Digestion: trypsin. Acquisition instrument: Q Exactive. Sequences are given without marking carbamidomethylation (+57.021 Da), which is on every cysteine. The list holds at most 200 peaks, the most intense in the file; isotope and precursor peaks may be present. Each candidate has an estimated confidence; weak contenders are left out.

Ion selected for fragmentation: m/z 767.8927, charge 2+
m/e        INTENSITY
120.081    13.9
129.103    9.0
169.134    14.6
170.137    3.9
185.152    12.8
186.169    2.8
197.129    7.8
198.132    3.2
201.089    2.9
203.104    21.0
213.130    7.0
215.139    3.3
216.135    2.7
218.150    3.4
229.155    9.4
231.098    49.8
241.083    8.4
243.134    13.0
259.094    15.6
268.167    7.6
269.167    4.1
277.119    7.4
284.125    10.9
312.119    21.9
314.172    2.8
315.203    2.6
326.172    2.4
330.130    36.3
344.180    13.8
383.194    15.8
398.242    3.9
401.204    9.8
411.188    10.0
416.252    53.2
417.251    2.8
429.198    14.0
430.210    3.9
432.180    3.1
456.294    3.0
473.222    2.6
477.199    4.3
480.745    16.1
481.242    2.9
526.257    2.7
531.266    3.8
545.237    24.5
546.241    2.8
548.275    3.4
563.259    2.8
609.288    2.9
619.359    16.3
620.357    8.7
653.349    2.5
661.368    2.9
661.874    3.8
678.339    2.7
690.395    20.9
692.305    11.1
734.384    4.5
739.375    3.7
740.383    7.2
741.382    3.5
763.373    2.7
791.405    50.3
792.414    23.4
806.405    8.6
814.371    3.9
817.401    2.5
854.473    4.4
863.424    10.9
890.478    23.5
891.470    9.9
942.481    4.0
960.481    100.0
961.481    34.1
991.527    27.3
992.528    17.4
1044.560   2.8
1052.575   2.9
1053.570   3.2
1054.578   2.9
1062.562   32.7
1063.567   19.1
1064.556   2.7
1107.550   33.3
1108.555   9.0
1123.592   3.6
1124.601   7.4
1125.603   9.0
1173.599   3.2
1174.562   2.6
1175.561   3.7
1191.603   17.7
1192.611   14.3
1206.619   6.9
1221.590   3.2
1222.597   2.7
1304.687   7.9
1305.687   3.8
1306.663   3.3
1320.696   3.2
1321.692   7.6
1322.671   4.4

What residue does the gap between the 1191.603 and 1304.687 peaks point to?
The distance between the peaks is 113.084, which fits the residue mass of leucine or isoleucine (L/I), 113.084.

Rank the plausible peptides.
TELEATVGDYARPI
Posterior probability: 99%
Not ruled out: none in contention

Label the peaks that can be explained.
229.155 = y2 | 456.294 = y4 | 619.359 = y5 | 734.384 = y6 | 791.405 = y7 | 890.478 = y8 | 991.527 = y9 | 1062.562 = y10 | 1191.603 = y11 | 1304.687 = y12 | 231.098 = b2 | 344.180 = b3 | 473.222 = b4 | 1044.560 = y10-H2O | 1173.599 = y11-H2O | 326.172 = b3-H2O | 526.257 = b5-H2O | 203.104 = a2 | 314.172 = internal-LEA | 401.204 = internal-EATV | 620.357 = y5 13C | 792.414 = y7 13C | 992.528 = y9 13C | 1063.567 = y10 13C | 1192.611 = y11 13C | 1305.687 = y12 13C
Likely also present: EEAVFPGGAFDPTAK [z=2] - 218.150 = y2 | 259.094 = b2 | 330.130 = b3 | 416.252 = y4 | 429.198 = b4 | 806.405 = y8 | 863.424 = y9 | 960.481 = y10 | 1107.550 = y11 | 1206.619 = y12